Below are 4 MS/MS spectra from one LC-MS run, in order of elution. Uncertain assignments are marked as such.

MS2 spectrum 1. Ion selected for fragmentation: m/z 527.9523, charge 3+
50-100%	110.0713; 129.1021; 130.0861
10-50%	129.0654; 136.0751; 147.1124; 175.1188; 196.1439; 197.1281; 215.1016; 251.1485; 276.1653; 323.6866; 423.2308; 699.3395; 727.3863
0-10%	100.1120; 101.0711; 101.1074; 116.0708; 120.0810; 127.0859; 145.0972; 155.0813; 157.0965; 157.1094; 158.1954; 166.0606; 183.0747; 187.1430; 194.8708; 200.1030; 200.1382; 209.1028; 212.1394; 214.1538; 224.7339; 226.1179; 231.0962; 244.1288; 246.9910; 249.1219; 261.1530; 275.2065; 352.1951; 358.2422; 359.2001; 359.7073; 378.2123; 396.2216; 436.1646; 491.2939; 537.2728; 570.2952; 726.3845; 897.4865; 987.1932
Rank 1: QIAT(-h2o)LHAQVTDM(ox)KK (confidence 0.85)
Mods: dehydration on T4 and oxidation on M12; Formula: C68H116N20O21S; Monoisotopic mass: 1580.8345 Da; Precursor mass error: +0.4 ppm; Matched intensity: 51%; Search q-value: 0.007
Annotated peaks:
101.0711  a1
101.1074  Imm-K
110.0713  Imm-H
129.1021  y1-H2O
130.0861  y1-NH3
147.1124  y1
214.1538  a2
275.2065  y2
323.6866  b6 2+
358.2422  y3-CH4SO
359.2001  b7 2+
378.2123  b4-H2O
396.2216  b4
423.2308  b8 2+
491.2939  b5-H2O
537.2728  y4
727.3863  y13 2+

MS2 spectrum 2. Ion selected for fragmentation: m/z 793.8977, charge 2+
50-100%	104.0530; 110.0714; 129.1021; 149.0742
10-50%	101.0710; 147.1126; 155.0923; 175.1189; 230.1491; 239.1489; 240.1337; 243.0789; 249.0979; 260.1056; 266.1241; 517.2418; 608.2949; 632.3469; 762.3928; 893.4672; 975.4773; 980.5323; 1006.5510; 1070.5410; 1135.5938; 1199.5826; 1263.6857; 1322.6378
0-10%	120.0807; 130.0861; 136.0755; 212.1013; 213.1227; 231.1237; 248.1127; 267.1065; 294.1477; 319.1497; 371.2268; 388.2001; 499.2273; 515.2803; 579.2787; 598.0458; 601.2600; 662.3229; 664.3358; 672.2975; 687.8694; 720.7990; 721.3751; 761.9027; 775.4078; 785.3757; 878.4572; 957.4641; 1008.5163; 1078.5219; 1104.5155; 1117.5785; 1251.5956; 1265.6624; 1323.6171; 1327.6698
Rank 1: no peptide assigned

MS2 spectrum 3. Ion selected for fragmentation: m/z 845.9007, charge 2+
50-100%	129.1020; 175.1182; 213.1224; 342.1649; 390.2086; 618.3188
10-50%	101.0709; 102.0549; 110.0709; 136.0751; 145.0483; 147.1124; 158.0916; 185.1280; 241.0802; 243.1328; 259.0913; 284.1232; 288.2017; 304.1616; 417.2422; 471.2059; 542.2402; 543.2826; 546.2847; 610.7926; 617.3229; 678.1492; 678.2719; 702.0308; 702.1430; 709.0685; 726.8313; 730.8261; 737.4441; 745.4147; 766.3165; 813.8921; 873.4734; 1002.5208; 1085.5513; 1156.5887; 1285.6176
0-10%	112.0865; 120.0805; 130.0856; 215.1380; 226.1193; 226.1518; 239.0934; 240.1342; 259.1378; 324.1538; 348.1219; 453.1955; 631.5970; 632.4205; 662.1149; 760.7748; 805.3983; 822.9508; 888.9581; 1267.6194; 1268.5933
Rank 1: (fo)-ALEEAM(ox)EQKAELER (confidence 0.90)
Mods: formylation on the N-terminus and oxidation on M6; Formula: C69H115N19O28S; Monoisotopic mass: 1689.7880 Da; Precursor mass error: -0.7 ppm; Matched intensity: 58%; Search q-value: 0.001
Annotated peaks:
101.0709  Imm-Q
102.0549  Imm-E
112.0865  Imm-R-NH3
158.0916  y1-NH3
175.1182  y1
185.1280  a2
213.1224  b2
215.1380  int(LE-CO)
241.0802  int(EE-H2O)
243.1328  int(LE)
259.0913  int(EE)
304.1616  y2
324.1538  b3-H2O
342.1649  b3
348.1219  int(EAM(ox))
417.2422  y3
453.1955  b4-H2O
471.2059  b4
542.2402  b5
546.2847  y4
610.7926  y10 2+
617.3229  y5
730.8261  y12-H2O 2+
745.4147  y6
813.8921  p-CH4SO 2+
873.4734  y7
1002.5208  y8
1085.5513  y9-CH4SO
1156.5887  y10-CH4SO

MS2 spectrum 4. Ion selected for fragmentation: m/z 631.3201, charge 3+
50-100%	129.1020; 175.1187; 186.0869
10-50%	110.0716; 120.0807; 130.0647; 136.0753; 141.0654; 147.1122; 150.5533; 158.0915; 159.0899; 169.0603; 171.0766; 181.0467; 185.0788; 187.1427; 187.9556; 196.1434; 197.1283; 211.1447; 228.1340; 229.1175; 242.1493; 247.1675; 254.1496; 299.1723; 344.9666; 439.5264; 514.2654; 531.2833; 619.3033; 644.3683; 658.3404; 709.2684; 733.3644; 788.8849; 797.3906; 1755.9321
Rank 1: ANLQIDQINTDLNLER and a sodium ion in place of a proton (+21.982 Da), position not fixed by the fragments (confidence 0.40)
Annotated peaks:
158.0915  a2
169.0603  b2-NH3
175.1187  y1
186.0869  b2
228.1340  int(NL)
229.1175  int(ID)
242.1493  int(LQ)
299.1723  b3
514.2654  y4-NH3
531.2833  y4
619.3033  y10 2+
644.3683  y5
733.3644  y12 2+
788.8849  y13-NH3 2+
797.3906  y13 2+

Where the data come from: The sample comes from Mus musculus. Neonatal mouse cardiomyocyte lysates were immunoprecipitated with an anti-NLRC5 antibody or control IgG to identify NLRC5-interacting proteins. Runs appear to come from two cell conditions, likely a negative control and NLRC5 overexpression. Digestion was done with trypsin. The fragmentation method was HCD, and the measurements were made on Q Exactive HF.